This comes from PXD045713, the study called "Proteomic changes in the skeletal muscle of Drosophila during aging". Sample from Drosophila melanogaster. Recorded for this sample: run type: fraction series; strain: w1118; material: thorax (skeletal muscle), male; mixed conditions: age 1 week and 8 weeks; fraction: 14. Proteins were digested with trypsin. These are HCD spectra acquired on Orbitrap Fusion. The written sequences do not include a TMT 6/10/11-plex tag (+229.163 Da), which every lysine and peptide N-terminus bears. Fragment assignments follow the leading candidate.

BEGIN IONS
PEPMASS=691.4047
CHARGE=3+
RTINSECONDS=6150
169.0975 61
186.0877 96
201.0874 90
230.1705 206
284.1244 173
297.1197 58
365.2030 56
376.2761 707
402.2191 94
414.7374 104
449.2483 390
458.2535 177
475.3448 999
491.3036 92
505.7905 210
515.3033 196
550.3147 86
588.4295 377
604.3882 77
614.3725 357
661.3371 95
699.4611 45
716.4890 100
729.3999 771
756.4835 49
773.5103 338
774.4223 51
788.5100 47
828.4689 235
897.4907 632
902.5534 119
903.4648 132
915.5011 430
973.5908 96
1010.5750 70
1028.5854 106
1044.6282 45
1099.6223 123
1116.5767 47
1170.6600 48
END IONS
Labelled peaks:
  376.2761 y1+ +K
  475.3448 y2+ +V
  588.4295 y3+ +I
  716.4890 y4+ +Q
  773.5103 y5+ +G
  902.5534 y6+ +E
  973.5908 y7+ +A
  1044.6282 y8+ +A
  402.2191 b2+ +GD
  515.3033 b3+ +L
  614.3725 b4+ +V
  729.3999 b5+ +D
  828.4689 b6+ +V
  915.5011 b7+ +S
  1028.5854 b8+ +L
  1099.6223 b9+ +A
  1170.6600 b10+ +A
  699.4611 y4-NH3+
  756.4835 y5-NH3+
  897.4907 b7-H2O+
  1010.5750 b8-H2O+
  186.0877 int GQ
  201.0874 int AE
  230.1705 cleaved tag
Assignment: GDLVDVSLAAEGQIVK
P(correct): 0.99
Other contenders: -
Modifications: only the fixed ones
Elemental formula: C86[13C]8H160N20[15N]2O29
Precursor neutral mass: 2071.192 Da